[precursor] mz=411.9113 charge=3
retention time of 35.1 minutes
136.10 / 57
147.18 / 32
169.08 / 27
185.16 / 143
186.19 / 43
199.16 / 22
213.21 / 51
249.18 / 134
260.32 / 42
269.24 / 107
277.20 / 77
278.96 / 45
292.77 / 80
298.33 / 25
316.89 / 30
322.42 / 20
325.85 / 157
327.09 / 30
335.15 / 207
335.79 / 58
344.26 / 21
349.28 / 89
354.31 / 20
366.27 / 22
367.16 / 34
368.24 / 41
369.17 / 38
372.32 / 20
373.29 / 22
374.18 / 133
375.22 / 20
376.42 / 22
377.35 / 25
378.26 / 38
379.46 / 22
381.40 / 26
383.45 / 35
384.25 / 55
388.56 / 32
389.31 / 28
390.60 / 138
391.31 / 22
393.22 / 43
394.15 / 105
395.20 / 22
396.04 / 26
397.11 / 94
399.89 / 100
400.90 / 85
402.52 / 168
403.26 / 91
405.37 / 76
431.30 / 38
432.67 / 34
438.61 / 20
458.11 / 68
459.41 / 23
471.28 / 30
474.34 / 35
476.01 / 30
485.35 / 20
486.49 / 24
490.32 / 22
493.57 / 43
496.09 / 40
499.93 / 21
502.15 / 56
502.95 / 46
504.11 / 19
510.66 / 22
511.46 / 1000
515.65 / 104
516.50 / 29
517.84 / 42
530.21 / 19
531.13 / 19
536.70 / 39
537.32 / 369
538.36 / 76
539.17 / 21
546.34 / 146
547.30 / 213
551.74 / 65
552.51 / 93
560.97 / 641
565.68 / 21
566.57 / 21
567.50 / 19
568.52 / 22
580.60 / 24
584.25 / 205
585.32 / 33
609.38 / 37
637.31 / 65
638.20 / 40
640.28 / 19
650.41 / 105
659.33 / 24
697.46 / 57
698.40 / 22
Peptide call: LVK(+57.02)GELYNIK (65%) or LVKGE(+57.02)LYNIK (25%)
Protein: Ribitol-5-phosphate cytidylyltransferase 1 (tarI1, Q99WW8)
Position in protein: 208-217
Organism: Staphylococcus aureus
Fragment matches for the leading candidate:
136.10	imm. Y
147.18	y(1)+
185.16	a(2)+
213.21	b(2)+
269.24	y(4)++
292.77	b(5)++
325.85	y(5)++
349.28	b(6)++
374.18	y(3)+
375.22	y(3)+ 13C
390.60	y(6)++
511.46	y(8)++
537.32	y(4)+
538.36	y(4)+ 13C
560.97	y(9)++
584.25	b(5)+
585.32	b(5)+ 13C
650.41	y(5)+
697.46	b(6)+
698.40	b(6)+ 13C

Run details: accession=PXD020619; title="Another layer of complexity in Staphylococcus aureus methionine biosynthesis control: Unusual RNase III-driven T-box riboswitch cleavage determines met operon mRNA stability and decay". The biological material was derived from Staphylococcus aureus subsp. aureus str. Newman. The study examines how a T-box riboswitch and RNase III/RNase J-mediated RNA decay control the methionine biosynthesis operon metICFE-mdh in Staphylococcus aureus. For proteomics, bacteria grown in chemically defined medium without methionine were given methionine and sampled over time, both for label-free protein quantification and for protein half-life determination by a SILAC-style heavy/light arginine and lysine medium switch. Experimental condition: strain: Newman; material: cells; medium: chemically defined medium without methionine; treatment: methionine addition after methionine deprivation; dose: 10 mM methionine; time: 60 min after methionine addition; method: Orbitrap Elite, label-free. Protein digestion was performed with trypsin. The spectra were recorded with CID fragmentation. Low-resolution MS/MS; allow 0.5 m/z on fragment masses.